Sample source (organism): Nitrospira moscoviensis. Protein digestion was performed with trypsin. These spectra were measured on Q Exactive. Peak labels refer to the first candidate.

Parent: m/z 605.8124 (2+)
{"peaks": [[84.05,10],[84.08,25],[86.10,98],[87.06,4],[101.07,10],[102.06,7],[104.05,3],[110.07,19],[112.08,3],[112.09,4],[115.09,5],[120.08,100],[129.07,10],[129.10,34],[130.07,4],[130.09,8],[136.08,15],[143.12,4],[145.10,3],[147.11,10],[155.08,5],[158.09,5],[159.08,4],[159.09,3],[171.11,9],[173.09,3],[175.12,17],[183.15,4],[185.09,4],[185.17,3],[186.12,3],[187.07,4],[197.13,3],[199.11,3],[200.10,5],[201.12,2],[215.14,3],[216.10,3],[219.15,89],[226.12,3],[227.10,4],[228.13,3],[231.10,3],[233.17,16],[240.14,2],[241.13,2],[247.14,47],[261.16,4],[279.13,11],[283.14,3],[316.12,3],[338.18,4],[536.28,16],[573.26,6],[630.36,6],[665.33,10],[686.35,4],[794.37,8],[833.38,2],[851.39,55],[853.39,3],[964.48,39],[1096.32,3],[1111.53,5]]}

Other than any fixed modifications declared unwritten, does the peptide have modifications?
No, none to report.

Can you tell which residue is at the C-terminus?
Tyrosine [Y].

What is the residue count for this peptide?
Number of residues: 10.

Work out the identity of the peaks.
279.13 is y2 +PY | 536.28 is y4 +TR | 665.33 is y5 +E | 794.37 is y6 +E | 851.39 is y7 +G | 964.48 is y8 +L | 247.14 is b2 +VF | 833.38 is y7-H2O | 219.15 is a2 | 143.12 is internal LG-CO | 159.08 is internal GE-CO | 171.11 is internal LG | 187.07 is internal GE | 231.10 is internal ET | 233.17 is internal FL-CO | 261.16 is internal FL | 316.12 is internal GEE | 84.05 is imm. E-H2O | 86.10 is imm. L/I | 102.06 is imm. E | 112.09 is imm. R-NH3 | 120.08 is imm. F | 136.08 is imm. Y

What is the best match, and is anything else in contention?
VFLGEETRPY
Assignment confidence: 0.99